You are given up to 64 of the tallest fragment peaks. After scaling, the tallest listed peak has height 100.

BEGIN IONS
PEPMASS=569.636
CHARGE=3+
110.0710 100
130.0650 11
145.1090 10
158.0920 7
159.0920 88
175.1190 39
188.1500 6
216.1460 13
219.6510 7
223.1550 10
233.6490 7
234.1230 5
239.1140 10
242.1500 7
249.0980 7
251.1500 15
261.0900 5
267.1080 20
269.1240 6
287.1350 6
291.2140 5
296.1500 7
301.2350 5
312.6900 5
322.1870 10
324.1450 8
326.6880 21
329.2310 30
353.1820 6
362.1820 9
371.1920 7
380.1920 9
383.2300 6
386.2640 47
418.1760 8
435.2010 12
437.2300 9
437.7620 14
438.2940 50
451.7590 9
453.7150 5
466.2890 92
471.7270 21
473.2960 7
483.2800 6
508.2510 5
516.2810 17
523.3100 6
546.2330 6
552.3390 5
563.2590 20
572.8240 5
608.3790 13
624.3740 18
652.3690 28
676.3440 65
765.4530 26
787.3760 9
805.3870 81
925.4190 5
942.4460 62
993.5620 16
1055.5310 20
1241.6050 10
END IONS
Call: (itraq4)-ALHWLHELQMER
Match probability: 99%
Runners-up: none
Chemical formula: C74[13C]3H119N22[15N]O19S; Monoisotopic mass: 1705.8844 Da; Intensity explained: 86%; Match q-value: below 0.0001; Protein match: EF-hand domain-containing family member B (Efhb, Q8CDU5); Protein's organism: Mus musculus
Marked peaks: 175.1190 [y1]; 435.2010 [y3]; 563.2590 [y4]; 676.3440 [y5]; 805.3870 [y6]; 942.4460 [y7]; 471.7270 [y7(2+)]; 1055.5310 [y8]; 1241.6050 [y9]; 216.1460 [b1]; 329.2310 [b2]; 466.2890 [b3]; 233.6490 [b3(2+)]; 652.3690 [b4]; 326.6880 [b4(2+)]; 765.4530 [b5]; 383.2300 [b5(2+)]; 451.7590 [b6(2+)]; 516.2810 [b7(2+)]; 572.8240 [b8(2+)]; 158.0920 [y1-17]; 287.1350 [y2-17]; 418.1760 [y3-17]; 546.2330 [y4-17]; 787.3760 [y6-18]; 925.4190 [y7-17]; 188.1500 [a1]; 301.2350 [a2]; 438.2940 [a3]; 624.3740 [a4]; 223.1550 [int. LH-28]; 239.1140 [int. HE-28]; 242.1500 [int. LQ]; 249.0980 [int. HE-18]; 251.1500 [int. LH]; 261.0900 [int. ME]; 267.1080 [int. HE]; 296.1500 [int. HW-28]; 324.1450 [int. HW]; 353.1820 [int. ELQ-18]; 362.1820 [int. LHE-18]; 371.1920 [int. ELQ]; 380.1920 [int. LHE]; 437.2300 [int. LHW]; 508.2510 [int. HELQ]; 110.0710 [imm. H]; 159.0920 [imm. W]; 145.1090 [whole tag]

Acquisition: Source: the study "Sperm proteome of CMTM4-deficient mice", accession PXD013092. Source species: Mus musculus. Sample details: material: sperm; itraq mix: Cmtm4 knockout and wild type. Proteolysis was carried out with trypsin. Instrument of acquisition: Q Exactive.